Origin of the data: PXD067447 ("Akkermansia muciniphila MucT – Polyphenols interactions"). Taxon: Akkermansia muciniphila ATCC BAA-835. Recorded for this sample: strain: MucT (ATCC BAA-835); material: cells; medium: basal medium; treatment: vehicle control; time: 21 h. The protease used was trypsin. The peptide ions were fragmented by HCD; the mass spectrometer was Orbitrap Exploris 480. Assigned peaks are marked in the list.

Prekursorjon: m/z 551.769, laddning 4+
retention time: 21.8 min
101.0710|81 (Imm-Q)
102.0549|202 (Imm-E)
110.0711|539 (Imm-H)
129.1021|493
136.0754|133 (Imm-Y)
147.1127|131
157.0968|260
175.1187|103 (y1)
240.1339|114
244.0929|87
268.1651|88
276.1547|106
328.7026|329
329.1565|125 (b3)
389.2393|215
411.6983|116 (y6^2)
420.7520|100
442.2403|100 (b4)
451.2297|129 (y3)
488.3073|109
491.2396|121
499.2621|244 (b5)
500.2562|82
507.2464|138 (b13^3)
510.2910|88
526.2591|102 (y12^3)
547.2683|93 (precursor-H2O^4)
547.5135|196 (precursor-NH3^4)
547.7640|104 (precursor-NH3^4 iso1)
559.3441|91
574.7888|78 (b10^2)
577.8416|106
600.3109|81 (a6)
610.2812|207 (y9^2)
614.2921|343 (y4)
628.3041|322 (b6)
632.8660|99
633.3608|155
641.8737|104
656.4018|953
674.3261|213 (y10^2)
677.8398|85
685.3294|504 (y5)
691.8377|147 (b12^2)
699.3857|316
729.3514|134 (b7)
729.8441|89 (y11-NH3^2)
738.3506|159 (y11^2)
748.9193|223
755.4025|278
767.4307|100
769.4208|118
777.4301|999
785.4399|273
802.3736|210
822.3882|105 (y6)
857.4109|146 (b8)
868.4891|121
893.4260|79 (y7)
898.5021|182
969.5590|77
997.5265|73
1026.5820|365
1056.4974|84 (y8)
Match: RGDIGETQKYYAHAYFER
Conf.: very strong, 99%
Elemental formula: C99H142N28O30; Bonds covered: 14 of 17; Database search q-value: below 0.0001; Protein's organism: Akkermansia muciniphila; Order taken from the database: R1-D3, F16-E17
Likely interfering peptide: VGVDQKGAIEPAVLEK, 3+, precursor 551.65. Ions: y1 (147.1127); b2 (157.0968); y2 (276.1547); y3 (389.2393); y4 (488.3073); y5 (559.3441); y6 (656.4018); b8 (755.4025); y7 (785.4399); b9 (868.4891); y9 (969.5590); b10 (997.5265); y10 (1026.5820)